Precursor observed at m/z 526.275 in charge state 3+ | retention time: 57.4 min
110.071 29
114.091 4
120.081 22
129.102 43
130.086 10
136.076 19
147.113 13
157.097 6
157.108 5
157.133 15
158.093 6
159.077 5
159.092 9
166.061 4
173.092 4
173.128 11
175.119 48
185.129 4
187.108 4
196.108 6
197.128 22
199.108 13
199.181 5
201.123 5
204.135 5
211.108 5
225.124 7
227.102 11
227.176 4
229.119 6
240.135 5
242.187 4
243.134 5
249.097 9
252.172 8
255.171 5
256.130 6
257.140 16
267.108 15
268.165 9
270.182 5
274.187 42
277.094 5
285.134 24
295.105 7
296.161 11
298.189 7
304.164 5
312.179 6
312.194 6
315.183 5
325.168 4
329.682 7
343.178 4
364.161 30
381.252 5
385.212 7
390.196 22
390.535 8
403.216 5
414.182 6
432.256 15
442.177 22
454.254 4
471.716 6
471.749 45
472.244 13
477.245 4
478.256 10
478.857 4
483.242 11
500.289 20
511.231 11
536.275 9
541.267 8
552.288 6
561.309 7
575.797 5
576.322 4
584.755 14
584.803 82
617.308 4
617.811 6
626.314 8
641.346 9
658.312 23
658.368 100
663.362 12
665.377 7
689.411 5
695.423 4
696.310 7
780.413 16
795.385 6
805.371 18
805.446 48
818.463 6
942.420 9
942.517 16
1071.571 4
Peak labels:
- 110.071: imm(H)
- 120.081: imm(F)
- 157.108: y(1)-H2O
- 158.093: y(1)-NH3
- 175.119: y(1)
- 197.128: a(2)
- 225.124: b(2)
- 268.165: a(3)
- 296.161: b(3)
- 304.164: y(2)
- 329.682: y(5)^2
- 403.216: y(6)^2
- 414.182: internal-EHF
- 432.256: y(3)
- 471.749: y(7)^2
- 511.231: internal-PEHF
- 536.275: y(8)^2
- 561.309: y(4)
- 575.797: y(9)-H2O^2
- 584.803: y(9)^2
- 641.346: y(10)^2
- 658.368: y(5)
Assignment: [-17.0265]-QLALPEHFPEKER 99%
Mods: cyclisation to pyroglutamate on the N-terminus | Molecular formula: C72H109N19O21 | Matched intensity: 37% | From protein: BTB/POZ domain-containing protein KCTD8 (KCTD8, Q6ZWB6) | Protein positions: 117-129 | Protein's organism: Homo sapiens | Order taken from the database: Q1-L2

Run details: In terms of species, the sample is from Homo sapiens. Sample conditions: clinical group: histologically normal; time: adult; material: frontal cortex; extract: basic reversed-phase peptide fractionation; method: basic reversed-phase fractionation, LTQ Orbitrap Elite; fraction: 20. The digestion used trypsin. Dissociation method: HCD.